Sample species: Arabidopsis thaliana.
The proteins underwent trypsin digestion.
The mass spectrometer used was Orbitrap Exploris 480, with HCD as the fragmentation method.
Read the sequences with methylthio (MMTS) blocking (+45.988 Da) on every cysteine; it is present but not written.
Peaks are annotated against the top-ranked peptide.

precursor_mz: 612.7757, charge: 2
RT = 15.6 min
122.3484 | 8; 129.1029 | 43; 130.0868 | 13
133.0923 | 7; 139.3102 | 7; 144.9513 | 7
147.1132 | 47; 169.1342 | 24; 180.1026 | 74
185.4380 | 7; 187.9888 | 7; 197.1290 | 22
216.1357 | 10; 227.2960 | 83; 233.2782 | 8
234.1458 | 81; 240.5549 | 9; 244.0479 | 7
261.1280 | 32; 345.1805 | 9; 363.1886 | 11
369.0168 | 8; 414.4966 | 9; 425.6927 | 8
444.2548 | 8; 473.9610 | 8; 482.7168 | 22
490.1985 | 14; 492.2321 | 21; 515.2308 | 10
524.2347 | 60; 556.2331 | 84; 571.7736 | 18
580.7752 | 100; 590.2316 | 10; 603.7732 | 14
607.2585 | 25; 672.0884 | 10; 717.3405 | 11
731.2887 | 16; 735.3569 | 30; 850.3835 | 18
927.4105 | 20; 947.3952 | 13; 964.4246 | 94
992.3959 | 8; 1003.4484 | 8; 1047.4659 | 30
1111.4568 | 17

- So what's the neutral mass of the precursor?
  Neutral mass: 1223.537 Da; formula: (m/z − 1.00728) × 2.

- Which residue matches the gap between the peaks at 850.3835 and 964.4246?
  Between the peaks lies a gap of 114.0411, matching asparagine (N), for which the residue mass is 114.0429.

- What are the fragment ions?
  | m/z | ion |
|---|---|
| 147.1132 | y1 |
| 234.1458 | y2 |
| 363.1886 | y3 |
| 492.2321 | y4 |
| 607.2585 | y5 |
| 735.3569 | y6 |
| 850.3835 | y7 |
| 425.6927 | y7++ |
| 964.4246 | y8 |
| 482.7168 | y8++ |
| 1111.4568 | y9 |
| 556.2331 | y9++ |
| 261.1280 | b2 |
| 490.1985 | b4 |
| 129.1029 | y1-H2O |
| 130.0868 | y1-NH3 |
| 216.1357 | y2-H2O |
| 345.1805 | y3-H2O |
| 590.2316 | y5-NH3 |
| 717.3405 | y6-H2O |
| 947.3952 | y8-NH3 |
| 1047.4659 | y9-CH4SO |
| 524.2347 | y9-CH4SO++ |
| 197.1290 | b2-CH4SO |
| 927.4105 | b8-CH4SO |
| 580.7752 | prec-CH4SO++ |
| 603.7732 | prec-H2O++ |

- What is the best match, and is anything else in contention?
  #1 IM(ox)NDKDEESK | very strong

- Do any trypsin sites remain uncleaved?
  Uncut after K5; total 1.